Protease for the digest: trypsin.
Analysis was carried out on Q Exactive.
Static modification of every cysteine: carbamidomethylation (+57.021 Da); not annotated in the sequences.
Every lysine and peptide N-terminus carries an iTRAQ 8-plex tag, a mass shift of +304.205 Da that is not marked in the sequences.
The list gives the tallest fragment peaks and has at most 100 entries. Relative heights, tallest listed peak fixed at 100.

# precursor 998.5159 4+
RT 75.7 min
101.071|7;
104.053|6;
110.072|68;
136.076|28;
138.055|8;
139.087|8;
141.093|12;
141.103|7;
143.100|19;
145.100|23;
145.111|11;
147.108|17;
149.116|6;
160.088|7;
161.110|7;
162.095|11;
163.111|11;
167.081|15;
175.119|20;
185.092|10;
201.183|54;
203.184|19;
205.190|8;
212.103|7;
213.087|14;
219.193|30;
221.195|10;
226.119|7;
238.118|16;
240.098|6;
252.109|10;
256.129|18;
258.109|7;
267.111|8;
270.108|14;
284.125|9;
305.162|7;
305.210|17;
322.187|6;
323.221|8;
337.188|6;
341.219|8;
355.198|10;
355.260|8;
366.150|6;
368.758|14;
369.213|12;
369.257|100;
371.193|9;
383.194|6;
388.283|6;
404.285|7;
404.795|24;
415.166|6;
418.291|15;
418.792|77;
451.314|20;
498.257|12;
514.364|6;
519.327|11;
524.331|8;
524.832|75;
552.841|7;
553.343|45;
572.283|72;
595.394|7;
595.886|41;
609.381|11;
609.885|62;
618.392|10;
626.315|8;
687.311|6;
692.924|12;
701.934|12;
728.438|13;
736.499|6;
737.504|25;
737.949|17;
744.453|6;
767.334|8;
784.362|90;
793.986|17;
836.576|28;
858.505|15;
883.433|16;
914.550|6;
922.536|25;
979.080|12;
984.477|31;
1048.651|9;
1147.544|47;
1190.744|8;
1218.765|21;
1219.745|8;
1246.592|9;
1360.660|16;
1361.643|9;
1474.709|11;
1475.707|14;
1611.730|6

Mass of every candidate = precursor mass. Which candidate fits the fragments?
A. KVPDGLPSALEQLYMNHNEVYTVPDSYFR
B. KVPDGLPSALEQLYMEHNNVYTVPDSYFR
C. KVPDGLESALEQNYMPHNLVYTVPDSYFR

(B)
For the b and y ions, the match counts are 23 for A, 26 for B and 18 for C.

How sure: 99%
Fragment assignments:
imm Q	101.07
imm M	104.05
imm H	110.07
imm Y	136.08
internal PS-H2O	167.08
y1	175.12
internal PS	185.09
internal PD	213.09
internal PSA-H2O	238.12
internal EQ-H2O	240.10
internal HN	252.11
internal PSA	256.13
internal EQ	258.11
internal PDG	270.11
y2-NH3	305.16
intact tag	305.21
y2	322.19
internal GLPS	355.20
internal HNN	366.15
internal LPSA	369.21
b1^2+	369.26
internal LEQ	371.19
internal PDGL	383.19
b2^2+	418.79
internal PSALE	498.26
b4^2+	524.83
b5^2+	553.34
y4	572.28
b6^2+	609.89
internal PSALEQ	626.32
y5	687.31
b8-H2O^2+	692.92
b8^2+	701.93
b9-H2O^2+	728.44
b1	737.50
y6-NH3	767.33
y6	784.36
b10^2+	793.99
b2	836.58
b11^2+	858.51
y7	883.43
b12^2+	922.54
b13^2+	979.08
y8	984.48
b4	1048.65
y9	1147.54
b6	1218.77
y10	1246.59
y11	1360.66
y12	1474.71
y12 iso1	1475.71
y13	1611.73